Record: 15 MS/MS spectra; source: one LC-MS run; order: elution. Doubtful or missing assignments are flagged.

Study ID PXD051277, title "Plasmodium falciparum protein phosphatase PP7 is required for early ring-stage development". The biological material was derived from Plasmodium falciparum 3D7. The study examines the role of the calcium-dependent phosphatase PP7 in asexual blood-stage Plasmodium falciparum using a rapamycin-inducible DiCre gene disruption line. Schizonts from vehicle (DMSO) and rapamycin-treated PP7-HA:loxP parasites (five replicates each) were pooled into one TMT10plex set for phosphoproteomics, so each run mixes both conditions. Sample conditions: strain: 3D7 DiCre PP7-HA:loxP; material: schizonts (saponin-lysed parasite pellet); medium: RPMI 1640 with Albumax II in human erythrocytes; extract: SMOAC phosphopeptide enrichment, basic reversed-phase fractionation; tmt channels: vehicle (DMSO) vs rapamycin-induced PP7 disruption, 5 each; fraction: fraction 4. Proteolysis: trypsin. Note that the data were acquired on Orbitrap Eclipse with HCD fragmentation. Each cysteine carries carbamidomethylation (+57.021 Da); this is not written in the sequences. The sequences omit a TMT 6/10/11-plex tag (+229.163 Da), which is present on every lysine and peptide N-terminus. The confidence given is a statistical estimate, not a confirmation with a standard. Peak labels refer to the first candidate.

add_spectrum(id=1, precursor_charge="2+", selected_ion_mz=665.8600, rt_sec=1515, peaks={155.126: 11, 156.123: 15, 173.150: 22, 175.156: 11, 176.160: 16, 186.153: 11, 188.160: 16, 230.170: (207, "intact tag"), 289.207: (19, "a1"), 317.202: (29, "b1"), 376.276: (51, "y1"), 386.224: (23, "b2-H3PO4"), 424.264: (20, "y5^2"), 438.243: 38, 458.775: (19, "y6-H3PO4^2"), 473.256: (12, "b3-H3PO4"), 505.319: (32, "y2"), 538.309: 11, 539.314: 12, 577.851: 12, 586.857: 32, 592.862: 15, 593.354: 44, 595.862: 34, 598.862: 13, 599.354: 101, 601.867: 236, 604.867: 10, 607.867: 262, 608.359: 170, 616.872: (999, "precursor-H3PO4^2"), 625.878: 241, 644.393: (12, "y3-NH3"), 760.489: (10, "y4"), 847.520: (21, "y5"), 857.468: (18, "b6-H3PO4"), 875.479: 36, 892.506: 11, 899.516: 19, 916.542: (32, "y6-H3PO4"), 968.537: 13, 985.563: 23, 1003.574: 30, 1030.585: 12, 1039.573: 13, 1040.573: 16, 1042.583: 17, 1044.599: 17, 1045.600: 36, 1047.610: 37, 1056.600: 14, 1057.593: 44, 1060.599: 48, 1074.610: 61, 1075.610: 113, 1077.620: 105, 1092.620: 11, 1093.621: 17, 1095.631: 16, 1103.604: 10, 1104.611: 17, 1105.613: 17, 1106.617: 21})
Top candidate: SS(+79.97)SVREK, probability 98%
Modified residues: phosphorylation on S2

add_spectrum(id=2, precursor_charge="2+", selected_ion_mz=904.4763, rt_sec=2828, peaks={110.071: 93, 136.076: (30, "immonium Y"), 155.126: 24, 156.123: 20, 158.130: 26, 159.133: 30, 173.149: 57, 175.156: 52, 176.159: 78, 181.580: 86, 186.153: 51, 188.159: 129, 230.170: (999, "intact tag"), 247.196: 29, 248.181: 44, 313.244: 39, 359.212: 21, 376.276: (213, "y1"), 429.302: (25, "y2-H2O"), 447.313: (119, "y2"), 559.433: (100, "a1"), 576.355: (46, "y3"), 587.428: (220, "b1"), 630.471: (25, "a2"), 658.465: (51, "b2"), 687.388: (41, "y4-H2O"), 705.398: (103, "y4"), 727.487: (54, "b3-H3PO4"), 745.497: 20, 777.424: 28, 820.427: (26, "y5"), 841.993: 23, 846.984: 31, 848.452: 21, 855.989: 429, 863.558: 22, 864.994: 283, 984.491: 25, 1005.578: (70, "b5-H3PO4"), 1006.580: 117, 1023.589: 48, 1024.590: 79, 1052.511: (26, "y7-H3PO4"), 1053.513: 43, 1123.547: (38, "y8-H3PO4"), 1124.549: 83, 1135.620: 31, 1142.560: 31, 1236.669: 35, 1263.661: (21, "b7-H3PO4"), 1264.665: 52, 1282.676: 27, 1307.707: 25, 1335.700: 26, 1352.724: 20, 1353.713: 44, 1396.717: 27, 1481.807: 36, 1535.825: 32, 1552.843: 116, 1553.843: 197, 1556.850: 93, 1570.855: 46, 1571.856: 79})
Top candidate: KAS(+79.97)YDEEAK, probability 99%
Modified residues: phosphorylation on S3

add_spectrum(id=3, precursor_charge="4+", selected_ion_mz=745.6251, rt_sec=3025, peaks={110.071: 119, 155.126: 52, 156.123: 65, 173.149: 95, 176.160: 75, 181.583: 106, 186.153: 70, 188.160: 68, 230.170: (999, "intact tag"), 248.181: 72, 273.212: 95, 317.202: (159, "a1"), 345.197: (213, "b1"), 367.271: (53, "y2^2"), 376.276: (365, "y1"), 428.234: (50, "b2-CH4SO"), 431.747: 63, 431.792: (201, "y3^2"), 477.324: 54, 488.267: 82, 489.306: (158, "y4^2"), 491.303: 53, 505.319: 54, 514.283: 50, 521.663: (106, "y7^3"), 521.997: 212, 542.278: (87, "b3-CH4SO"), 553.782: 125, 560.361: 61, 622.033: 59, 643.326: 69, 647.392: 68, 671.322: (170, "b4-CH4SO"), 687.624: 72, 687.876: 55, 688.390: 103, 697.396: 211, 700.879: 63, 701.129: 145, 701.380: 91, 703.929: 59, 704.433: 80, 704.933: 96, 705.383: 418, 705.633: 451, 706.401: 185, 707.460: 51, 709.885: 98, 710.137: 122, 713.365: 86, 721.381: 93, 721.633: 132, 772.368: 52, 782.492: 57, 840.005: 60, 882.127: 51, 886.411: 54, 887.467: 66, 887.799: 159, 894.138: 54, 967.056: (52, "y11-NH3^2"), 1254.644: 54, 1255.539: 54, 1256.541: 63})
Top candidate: DM(+15.99)NET(+79.97)NSNADIKDDEKK, probability 50%; DM(+15.99)NETNS(+79.97)NADIKDDEKK, probability 35%

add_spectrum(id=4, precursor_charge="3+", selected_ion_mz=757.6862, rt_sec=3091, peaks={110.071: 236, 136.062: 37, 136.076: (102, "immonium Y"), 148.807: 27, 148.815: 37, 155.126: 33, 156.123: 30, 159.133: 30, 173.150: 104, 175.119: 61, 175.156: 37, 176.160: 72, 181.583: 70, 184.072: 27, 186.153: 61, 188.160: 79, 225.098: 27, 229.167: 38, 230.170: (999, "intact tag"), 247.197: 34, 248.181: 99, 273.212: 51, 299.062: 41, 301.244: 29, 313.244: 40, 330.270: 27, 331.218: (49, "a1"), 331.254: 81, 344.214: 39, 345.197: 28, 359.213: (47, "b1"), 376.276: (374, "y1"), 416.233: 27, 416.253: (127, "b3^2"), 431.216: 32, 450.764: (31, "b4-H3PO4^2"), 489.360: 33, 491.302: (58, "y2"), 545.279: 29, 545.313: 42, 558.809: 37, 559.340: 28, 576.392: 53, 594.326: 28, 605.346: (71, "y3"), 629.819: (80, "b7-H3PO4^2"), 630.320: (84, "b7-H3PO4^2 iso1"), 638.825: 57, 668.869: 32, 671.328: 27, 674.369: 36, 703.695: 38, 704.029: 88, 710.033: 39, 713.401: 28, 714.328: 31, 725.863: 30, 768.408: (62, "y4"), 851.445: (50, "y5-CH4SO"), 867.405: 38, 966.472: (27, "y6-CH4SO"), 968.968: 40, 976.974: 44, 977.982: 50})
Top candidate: EKDS(+79.97)NEDM(+15.99)YNDK, probability 99%
Modified residues: phosphorylation on S4 and oxidation on M8

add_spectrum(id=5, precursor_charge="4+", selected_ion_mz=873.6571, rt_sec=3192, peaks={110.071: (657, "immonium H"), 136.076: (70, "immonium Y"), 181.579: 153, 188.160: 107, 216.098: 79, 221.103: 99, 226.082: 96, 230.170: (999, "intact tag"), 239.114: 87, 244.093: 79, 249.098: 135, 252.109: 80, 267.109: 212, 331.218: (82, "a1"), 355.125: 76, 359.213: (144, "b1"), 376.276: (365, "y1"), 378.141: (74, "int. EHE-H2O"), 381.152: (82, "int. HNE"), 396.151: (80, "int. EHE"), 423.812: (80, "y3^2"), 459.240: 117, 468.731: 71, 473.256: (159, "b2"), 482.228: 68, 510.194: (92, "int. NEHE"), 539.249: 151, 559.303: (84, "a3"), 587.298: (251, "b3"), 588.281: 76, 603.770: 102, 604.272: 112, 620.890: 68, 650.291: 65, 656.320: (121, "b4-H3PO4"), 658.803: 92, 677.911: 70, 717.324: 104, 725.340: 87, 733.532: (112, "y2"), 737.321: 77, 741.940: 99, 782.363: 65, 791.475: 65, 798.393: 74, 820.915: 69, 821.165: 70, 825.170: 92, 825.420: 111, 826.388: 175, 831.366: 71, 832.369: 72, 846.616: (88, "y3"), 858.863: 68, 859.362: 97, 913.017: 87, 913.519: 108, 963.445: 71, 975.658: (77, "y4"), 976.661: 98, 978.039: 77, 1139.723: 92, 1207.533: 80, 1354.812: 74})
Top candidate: ENNS(+79.97)S(+79.97)THNEHEENVQNTYELKK, probability 30%; ENNS(+79.97)ST(+79.97)HNEHEENVQNTYELKK, probability 20%; ENNSS(+79.97)T(+79.97)HNEHEENVQNTYELKK, probability 10%; ENNS(+79.97)STHNEHEENVQNTY(+79.97)ELKK, probability 5%

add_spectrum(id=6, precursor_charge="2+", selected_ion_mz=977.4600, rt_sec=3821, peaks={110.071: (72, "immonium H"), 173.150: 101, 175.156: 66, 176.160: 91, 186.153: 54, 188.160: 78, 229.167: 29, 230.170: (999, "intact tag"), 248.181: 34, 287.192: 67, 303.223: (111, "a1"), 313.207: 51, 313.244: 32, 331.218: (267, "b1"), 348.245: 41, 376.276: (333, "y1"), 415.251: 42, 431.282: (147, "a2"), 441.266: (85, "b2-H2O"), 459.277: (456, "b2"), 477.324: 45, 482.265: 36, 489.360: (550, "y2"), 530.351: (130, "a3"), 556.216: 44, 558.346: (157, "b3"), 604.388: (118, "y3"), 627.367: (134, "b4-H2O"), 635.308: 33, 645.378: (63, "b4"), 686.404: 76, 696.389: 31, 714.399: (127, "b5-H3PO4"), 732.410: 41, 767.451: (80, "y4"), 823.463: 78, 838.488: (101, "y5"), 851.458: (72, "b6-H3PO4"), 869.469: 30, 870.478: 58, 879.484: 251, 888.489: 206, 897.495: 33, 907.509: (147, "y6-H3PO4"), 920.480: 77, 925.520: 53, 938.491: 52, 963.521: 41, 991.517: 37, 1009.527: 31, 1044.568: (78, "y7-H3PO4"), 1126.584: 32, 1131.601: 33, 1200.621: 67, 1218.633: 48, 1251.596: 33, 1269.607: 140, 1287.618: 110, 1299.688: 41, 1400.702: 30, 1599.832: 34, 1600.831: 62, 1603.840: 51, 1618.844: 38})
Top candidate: TQVSS(+79.97)HS(+79.97)AYDLK, probability 50%; TQVS(+79.97)SHS(+79.97)AYDLK, probability 50%

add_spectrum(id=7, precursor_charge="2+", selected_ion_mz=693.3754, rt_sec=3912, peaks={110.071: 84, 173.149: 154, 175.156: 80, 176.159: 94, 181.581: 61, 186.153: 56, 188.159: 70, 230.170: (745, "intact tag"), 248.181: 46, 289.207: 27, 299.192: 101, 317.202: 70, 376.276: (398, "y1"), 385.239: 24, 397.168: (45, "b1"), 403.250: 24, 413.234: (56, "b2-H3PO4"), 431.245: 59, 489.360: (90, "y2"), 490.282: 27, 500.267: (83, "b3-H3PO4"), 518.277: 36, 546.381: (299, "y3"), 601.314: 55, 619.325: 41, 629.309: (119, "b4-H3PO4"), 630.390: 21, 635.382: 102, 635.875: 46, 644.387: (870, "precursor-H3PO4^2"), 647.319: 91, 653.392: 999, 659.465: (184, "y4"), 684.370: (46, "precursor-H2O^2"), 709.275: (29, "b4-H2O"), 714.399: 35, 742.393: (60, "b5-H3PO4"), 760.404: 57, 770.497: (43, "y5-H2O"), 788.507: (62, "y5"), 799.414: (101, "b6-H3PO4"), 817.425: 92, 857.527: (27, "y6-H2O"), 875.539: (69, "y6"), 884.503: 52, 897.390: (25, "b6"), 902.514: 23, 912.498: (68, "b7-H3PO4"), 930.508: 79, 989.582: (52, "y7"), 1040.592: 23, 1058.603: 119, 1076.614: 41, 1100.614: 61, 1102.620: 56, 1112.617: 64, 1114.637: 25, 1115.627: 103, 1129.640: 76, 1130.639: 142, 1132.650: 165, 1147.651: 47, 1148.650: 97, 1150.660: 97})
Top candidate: S(+79.97)NSELGIK, probability 95%
Modified residues: phosphorylation on S1

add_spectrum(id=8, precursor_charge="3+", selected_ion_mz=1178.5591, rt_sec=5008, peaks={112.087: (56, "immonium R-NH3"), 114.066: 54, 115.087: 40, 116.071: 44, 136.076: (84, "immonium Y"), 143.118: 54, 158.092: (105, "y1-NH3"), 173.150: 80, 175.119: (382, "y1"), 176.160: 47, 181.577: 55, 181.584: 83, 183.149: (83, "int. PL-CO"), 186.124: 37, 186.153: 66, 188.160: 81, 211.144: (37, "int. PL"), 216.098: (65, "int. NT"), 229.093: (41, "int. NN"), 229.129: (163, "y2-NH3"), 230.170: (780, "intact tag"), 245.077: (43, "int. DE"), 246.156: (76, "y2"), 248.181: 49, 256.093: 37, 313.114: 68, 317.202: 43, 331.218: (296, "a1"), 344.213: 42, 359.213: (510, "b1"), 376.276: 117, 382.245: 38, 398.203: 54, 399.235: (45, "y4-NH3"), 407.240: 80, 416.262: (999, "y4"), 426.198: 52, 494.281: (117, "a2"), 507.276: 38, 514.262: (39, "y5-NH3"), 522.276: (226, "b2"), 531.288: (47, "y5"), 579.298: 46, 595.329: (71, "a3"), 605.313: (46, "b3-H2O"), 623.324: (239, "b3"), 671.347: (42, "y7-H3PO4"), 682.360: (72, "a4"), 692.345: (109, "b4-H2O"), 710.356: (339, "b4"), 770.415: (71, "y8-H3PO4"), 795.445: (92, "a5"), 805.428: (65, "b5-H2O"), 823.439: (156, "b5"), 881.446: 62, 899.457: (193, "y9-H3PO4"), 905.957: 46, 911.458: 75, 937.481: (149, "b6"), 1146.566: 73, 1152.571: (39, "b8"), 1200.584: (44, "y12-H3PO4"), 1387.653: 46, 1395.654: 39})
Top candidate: EYTSINTNNSSSVPLGRGESVDEVAS(+79.97)DGIAR, probability 99%
Modified residues: phosphorylation on S26

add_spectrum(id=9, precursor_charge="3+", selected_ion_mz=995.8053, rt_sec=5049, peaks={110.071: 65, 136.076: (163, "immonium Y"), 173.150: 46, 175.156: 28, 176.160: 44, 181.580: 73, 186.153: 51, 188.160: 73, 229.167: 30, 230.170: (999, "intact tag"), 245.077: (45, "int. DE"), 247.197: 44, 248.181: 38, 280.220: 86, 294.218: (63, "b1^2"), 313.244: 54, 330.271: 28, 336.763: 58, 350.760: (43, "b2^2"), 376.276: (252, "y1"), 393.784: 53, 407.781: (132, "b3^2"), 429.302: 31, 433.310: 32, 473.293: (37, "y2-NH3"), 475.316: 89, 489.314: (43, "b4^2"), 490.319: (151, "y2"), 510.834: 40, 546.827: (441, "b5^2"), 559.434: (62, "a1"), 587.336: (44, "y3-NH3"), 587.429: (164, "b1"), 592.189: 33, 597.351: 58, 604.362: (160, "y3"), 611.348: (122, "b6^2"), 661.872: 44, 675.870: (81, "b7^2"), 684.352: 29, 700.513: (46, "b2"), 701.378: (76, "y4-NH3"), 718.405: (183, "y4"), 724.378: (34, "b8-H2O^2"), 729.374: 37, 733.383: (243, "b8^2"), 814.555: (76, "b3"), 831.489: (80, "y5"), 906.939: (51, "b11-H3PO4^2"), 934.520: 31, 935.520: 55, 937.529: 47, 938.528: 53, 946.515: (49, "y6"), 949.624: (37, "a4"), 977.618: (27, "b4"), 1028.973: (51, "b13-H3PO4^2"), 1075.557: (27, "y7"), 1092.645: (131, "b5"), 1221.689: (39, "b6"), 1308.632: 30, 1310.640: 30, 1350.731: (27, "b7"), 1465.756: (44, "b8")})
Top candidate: KLNYDEEDYS(+79.97)DEDINNNK, probability 98%
Modified residues: phosphorylation on S10

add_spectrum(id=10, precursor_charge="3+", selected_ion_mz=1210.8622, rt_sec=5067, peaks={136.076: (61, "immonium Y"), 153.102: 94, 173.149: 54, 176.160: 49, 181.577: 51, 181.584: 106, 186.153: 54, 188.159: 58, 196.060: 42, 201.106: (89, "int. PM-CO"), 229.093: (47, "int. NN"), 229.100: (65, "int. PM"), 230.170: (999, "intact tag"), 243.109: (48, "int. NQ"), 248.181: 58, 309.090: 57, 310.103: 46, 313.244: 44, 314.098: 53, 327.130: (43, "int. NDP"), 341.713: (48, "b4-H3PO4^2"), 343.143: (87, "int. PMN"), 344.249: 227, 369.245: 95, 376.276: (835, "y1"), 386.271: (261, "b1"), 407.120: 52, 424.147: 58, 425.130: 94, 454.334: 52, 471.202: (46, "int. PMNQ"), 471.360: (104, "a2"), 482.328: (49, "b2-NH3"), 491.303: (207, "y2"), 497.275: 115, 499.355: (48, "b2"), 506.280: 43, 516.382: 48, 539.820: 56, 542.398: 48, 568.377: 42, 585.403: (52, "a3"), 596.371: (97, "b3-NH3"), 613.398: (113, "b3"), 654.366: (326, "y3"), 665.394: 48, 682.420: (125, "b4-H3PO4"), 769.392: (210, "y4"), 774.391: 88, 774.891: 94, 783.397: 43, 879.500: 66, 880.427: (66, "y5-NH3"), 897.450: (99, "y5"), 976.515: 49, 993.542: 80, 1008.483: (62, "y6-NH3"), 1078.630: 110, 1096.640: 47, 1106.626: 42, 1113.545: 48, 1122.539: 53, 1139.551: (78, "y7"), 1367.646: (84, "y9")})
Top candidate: RINS(+79.97)M(+15.99)NNLQS(+79.97)EDLNNDPMNQQDYDK, probability 85%
Modified residues: phosphorylation on S4, oxidation on M5 and phosphorylation on S10

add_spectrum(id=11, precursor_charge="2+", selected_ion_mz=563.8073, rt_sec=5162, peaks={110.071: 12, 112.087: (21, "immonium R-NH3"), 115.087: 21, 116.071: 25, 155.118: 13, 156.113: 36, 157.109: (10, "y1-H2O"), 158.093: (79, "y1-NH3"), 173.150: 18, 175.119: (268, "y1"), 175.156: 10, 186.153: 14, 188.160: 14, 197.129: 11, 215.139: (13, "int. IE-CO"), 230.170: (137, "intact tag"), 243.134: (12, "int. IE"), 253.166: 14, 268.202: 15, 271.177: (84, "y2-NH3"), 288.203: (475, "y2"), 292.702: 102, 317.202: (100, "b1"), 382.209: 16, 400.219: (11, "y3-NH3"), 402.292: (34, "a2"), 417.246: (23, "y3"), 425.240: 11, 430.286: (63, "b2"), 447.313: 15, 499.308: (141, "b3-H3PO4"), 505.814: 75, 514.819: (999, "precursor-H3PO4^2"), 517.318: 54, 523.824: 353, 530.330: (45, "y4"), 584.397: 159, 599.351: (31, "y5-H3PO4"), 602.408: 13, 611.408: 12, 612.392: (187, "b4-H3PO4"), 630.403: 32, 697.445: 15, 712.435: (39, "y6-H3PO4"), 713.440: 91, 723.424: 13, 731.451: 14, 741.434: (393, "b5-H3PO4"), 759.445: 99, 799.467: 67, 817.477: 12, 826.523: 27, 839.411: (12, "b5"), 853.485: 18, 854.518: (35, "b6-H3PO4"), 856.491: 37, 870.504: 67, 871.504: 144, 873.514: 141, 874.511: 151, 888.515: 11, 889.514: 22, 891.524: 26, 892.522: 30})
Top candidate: SLS(+79.97)IELR, probability 99%
Modified residues: phosphorylation on S3

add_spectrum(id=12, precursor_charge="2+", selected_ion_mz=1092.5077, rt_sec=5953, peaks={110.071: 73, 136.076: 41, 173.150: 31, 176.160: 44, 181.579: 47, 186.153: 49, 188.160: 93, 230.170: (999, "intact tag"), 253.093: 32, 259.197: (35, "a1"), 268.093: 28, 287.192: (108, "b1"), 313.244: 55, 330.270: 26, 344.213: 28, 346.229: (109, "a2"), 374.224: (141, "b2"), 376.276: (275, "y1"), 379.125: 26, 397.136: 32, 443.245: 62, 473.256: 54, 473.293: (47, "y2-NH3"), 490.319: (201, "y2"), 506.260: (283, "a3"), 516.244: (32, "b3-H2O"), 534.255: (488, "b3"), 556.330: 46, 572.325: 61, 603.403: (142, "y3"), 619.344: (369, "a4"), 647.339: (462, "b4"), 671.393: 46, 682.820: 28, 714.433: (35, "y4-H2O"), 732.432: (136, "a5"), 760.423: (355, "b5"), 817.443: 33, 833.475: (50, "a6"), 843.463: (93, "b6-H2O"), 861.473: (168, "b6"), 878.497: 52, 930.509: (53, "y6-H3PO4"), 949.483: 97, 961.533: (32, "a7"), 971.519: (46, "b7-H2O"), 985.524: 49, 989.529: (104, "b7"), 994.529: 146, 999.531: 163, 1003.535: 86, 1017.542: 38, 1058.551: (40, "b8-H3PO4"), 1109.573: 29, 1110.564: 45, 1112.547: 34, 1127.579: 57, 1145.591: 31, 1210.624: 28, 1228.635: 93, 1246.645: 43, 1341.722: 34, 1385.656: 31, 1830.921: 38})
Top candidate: GSCLLTQS(+79.97)S(+79.97)EELNK, probability 65%; GSCLLT(+79.97)QSS(+79.97)EELNK, probability 35%

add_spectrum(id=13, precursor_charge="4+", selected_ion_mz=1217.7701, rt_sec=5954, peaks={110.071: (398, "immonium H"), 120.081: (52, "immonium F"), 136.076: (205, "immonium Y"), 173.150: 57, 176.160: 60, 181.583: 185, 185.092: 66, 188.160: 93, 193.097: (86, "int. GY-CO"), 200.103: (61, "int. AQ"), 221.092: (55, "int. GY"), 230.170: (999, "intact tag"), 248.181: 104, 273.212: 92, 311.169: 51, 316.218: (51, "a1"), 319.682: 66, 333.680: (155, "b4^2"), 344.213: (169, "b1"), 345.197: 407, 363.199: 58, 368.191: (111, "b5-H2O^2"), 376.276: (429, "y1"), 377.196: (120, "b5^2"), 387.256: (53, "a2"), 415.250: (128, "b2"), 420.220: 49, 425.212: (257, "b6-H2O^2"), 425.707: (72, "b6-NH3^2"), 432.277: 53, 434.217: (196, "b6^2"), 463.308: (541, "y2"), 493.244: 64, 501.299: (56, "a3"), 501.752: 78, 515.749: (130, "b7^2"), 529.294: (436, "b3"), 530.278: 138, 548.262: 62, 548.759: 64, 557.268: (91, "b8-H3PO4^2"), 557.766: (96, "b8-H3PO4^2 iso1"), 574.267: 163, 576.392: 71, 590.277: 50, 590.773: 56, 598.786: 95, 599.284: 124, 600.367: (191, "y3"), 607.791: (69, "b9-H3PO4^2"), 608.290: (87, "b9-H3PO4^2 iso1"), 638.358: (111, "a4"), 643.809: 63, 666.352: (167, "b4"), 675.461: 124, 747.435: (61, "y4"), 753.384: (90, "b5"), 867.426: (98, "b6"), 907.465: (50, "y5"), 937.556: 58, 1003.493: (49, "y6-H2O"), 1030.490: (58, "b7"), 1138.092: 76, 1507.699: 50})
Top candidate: NANHSNYT(+79.97)TAQATTNGYEAIGENTFEHGTS(+79.97)FENCFHSK, probability 20%; NANHSNYT(+79.97)TAQATTNGYEAIGENTFEHGT(+79.97)SFENCFHSK, probability 10%; NANHSNYT(+79.97)TAQATT(+79.97)NGYEAIGENTFEHGTSFENCFHSK, probability 10%; NANHSNYT(+79.97)TAQAT(+79.97)TNGYEAIGENTFEHGTSFENCFHSK, probability 10%

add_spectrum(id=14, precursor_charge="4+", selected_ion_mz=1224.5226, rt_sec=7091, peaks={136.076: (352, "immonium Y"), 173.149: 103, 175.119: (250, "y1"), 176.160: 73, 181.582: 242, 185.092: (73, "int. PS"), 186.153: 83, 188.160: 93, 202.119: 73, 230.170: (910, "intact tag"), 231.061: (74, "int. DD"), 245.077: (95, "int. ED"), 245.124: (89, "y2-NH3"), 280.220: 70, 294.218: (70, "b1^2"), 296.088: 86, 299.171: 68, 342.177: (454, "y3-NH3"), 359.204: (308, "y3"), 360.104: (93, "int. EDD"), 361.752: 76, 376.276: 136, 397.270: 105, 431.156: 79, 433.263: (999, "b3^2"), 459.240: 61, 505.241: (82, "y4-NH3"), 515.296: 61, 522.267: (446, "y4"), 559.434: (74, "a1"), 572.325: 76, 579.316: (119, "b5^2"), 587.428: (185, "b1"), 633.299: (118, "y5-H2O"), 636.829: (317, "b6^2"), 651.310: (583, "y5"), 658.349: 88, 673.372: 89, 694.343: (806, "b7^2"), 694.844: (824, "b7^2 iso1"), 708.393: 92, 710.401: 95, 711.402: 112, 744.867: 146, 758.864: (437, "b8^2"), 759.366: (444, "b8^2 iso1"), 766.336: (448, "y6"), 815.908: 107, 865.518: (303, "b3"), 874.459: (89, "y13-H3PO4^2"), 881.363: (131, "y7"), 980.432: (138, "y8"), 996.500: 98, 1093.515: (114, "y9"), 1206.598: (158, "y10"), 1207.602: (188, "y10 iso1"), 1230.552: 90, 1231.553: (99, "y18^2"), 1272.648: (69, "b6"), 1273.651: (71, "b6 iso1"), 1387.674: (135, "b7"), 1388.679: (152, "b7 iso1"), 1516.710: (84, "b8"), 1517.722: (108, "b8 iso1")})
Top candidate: KYDYEDDEIES(+79.97)DYDDEEDQDS(+79.97)KDIIVDDEYPSR, probability 65%; KYDYEDDEIESDY(+79.97)DDEEDQDS(+79.97)KDIIVDDEYPSR, probability 30%; KYDYEDDEIES(+79.97)DY(+79.97)DDEEDQDSKDIIVDDEYPSR, probability 5%

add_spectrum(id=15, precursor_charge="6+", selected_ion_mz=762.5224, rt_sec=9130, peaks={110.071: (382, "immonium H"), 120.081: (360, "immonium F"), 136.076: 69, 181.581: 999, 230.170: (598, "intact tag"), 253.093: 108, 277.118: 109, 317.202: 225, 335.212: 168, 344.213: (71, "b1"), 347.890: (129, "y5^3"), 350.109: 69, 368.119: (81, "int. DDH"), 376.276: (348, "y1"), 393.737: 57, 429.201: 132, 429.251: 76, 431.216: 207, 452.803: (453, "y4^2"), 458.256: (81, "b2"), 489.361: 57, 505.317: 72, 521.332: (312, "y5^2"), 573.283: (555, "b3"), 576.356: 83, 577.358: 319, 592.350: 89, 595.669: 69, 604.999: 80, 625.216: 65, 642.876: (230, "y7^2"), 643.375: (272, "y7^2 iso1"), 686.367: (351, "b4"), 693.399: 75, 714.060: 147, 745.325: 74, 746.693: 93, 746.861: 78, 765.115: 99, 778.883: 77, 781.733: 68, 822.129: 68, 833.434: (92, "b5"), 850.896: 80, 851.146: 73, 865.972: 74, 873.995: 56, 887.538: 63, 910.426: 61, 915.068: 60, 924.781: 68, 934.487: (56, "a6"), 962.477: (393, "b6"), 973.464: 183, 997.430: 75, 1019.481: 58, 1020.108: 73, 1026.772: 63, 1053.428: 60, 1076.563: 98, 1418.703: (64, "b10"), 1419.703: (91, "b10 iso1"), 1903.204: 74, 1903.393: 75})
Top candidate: NNDIFEILDDHFDEDS(+79.97)DRPEDMNSINEHGNKK, probability 60%; NNDIFEILDDHFDEDSDRPEDMNS(+79.97)INEHGNKK, probability 30%